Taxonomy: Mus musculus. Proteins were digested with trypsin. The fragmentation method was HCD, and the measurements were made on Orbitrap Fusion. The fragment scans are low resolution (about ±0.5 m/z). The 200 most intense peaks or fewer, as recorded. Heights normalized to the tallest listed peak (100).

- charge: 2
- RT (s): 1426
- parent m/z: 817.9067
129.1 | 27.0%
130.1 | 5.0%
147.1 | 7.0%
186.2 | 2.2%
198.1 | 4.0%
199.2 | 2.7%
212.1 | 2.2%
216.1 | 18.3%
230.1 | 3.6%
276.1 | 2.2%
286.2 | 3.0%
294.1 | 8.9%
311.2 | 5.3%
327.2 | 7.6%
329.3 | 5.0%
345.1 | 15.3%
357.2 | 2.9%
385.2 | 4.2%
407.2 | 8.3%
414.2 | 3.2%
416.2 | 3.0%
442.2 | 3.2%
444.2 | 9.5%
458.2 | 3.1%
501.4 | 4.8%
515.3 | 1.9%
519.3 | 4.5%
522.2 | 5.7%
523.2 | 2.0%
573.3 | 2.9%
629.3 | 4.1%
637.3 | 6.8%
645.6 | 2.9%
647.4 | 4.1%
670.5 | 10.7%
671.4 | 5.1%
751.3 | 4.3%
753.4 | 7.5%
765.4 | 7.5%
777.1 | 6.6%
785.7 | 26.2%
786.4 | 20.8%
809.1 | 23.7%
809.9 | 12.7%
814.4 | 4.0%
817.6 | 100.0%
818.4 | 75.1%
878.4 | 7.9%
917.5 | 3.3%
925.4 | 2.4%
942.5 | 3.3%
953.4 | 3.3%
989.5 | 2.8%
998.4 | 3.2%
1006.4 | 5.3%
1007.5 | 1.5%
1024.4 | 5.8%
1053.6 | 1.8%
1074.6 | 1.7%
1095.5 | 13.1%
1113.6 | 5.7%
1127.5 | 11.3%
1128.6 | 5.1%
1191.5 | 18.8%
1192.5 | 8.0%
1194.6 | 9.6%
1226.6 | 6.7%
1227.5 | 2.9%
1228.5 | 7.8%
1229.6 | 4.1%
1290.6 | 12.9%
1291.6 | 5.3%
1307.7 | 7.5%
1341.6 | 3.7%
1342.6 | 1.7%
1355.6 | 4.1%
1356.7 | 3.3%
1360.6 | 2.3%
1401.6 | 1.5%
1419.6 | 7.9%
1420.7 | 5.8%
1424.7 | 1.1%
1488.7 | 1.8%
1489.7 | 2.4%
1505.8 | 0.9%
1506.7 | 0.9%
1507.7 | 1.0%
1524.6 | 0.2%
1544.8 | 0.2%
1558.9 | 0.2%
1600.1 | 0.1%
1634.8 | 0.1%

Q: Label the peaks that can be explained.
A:
| m/z | ion |
|---|---|
| 147.1 | y1 +K |
| 294.1 | y2 +M(ox) |
| 407.2 | y3 +L |
| 522.2 | y4 +D |
| 637.3 | y5 +D |
| 765.4 | y6 +Q |
| 878.4 | y7 +L |
| 1006.4 | y8 +Q |
| 1191.5 | y10 +GQ |
| 1290.6 | y11 +V |
| 1419.6 | y12 +E |
| 216.1 | b2 +SK |
| 345.1 | b3 +E |
| 444.2 | b4 +V |
| 501.4 | b5 +G |
| 629.3 | b6 +Q |
| 998.4 | b9 +QLQ |
| 1113.6 | b10 +D |
| 1228.5 | b11 +D |
| 1341.6 | b12 +L |
| 1488.7 | b13 +M(ox) |
| 129.1 | y1-H2O |
| 276.1 | y2-H2O |
| 989.5 | y8-NH3 |
| 1401.6 | y12-H2O |
| 198.1 | b2-H2O |
| 327.2 | b3-H2O |
| 1095.5 | b10-H2O |
| 416.2 | a4 |
| 809.1 | prec-H2O²⁺ |
| 523.2 | y4 iso1 |
| 1007.5 | y8 iso1 |
| 1192.5 | y10 iso1 |
| 1229.6 | b11 iso1 |
| 1291.6 | y11 iso1 |
| 1342.6 | b12 iso1 |
| 1420.7 | y12 iso1 |

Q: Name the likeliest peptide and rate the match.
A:
1) SKEVGQQLQDDLM(ox)K: firm

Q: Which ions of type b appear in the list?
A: b2, b3, b4, b5, b6, b9, b10, b11, b12 and b13.

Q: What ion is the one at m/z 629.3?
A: You are looking at b6 at m/z 629.3, which corresponds to the first 6 residues (SKEVGQ), charge 1+.

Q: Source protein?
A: SLIT-ROBO Rho GTPase-activating protein 2 (Srgap2, Q91Z67), residues 142 to 155.